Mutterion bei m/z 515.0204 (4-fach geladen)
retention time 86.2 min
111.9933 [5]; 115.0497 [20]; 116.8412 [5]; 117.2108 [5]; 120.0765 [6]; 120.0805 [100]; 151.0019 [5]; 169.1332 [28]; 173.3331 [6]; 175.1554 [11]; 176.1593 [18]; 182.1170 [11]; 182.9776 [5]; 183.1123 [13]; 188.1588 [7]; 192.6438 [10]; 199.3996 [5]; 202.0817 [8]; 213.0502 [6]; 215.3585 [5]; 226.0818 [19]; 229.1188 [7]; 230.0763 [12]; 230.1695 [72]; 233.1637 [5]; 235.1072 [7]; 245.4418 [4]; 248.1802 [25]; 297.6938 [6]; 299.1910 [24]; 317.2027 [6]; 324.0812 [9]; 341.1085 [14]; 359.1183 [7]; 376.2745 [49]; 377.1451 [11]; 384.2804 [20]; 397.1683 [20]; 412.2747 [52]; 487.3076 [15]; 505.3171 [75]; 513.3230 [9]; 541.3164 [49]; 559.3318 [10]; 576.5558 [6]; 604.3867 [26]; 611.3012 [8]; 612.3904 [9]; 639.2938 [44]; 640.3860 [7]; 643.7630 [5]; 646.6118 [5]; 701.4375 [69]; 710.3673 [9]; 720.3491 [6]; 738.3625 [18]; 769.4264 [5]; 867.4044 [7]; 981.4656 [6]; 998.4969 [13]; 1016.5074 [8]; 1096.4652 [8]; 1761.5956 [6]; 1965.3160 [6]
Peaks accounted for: 376.2745 is y1+, 505.3171 is y2+, 604.3867 is y3+, 701.4375 is y4+, 397.1683 is b1+, 639.2938 is b3+, 738.3625 is b4+, 867.4044 is b5+, 1096.4652 is b7+, 487.3076 is y2-H2O+, 412.2747 is b2-H3PO4+, 541.3164 is b3-H3PO4+, 640.3860 is b4-H3PO4+, 720.3491 is b4-H2O+, 769.4264 is b5-H3PO4+, 998.4969 is b7-H3PO4+, 611.3012 is a3+, 710.3673 is a4+, 202.0817 is internal ND-CO, 229.1188 is internal EV, 230.0763 is internal ND, 341.1085 is internal END-H2O, 359.1183 is internal END, 377.1451 is internal NDF, 120.0805 is Imm-F, 230.1695 is intact tag
Sequence: [TMT6plex]-S[Phospho]IEVENDFLPVEK[TMT6plex]
Conf.: confident
Matched intensity: 66%
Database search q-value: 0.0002
Source protein: SH3 domain-containing kinase-binding protein 1 (SH3KBP1, Q96B97)
Organism: Homo sapiens
Precursor neutral mass: 2056.052 Da
Stretches of unproven order: I2-E3, N6-D7, F8-L9

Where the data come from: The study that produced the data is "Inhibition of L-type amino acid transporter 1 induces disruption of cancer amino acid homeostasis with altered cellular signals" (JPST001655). Origin (species): Homo sapiens. Recorded for this sample: material: biliary tract cancer cells; strain: KKU-100; time: 30 min; extract: Fe(III)-IMAC phosphopeptide enrichment. The enzyme used for digestion was trypsin. These spectra were measured on Q Exactive.